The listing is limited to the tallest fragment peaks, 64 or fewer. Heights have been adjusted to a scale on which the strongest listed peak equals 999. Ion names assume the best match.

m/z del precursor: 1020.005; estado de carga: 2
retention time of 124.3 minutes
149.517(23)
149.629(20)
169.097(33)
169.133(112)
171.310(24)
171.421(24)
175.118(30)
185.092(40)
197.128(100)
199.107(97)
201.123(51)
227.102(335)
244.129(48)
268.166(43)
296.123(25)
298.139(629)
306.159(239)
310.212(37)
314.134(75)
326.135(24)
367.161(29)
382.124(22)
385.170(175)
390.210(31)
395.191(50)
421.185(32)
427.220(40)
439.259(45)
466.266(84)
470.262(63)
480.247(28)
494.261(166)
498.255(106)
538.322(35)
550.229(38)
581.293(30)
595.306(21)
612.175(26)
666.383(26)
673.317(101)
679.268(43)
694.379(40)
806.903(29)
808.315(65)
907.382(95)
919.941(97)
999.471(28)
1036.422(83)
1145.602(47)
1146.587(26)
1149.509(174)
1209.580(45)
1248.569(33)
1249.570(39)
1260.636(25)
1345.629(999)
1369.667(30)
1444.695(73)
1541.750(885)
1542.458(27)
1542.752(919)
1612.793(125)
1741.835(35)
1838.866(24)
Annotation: 175.118: y1+; 306.159: y2+; 421.185: y3+; 550.229: y4+; 679.268: y5+; 808.315: y6+; 907.382: y7+; 1036.422: y8+; 1149.509: y9+; 1248.569: y10+; 1345.629: y11+; 673.317: y11++; 1444.695: y12+; 1541.750: y13+; 1612.793: y14+; 806.903: y14++; 1741.835: y15+; 1838.866: y16+; 919.941: y16++; 201.123: b2+; 427.220: b4+; 498.255: b5+; 595.306: b6+; 694.379: b7+; 480.247: b5-H2O+; 470.262: a5+; 666.383: a7+; 169.097: internal-AP; 169.133: internal-PV-CO; 185.092: internal-SP; 197.128: internal-PV; 199.107: internal-PE-CO; 227.102: internal-PE; 268.166: internal-APV; 296.123: internal-SPE-H2O; 298.139: internal-PEA; 310.212: internal-PVL; 314.134: internal-SPE; 385.170: internal-SPEA; 395.191: internal-PEAP; 494.261: internal-PEAPV; 538.322: internal-PVLEV; 1249.570: y10+ M+1; 1542.752: y13+ M+1
Best match: ISPEAPVPVLEVEEEDMR
ID confidence: 0.99
Modified residues: none | Calculated mass: 2037.9929 Da | Backbone bonds with an ion: 16 of 17 | From protein: D-glycero-beta-D-manno-heptose-7-phosphate kinase (B9G79_14855, A0A1Z3NBA1) | Location: 48-65 | Neutral mass: 2037.995 Da

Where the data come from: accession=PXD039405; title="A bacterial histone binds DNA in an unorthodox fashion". Conditions of this sample: organism: Bdellovibrio bacteriovorus; material: cells; extract: whole cell extract; method: Q Exactive, HCD, 120 min gradient. Peptides were produced with trypsin as the protease. For these spectra the fragmentation method was HCD.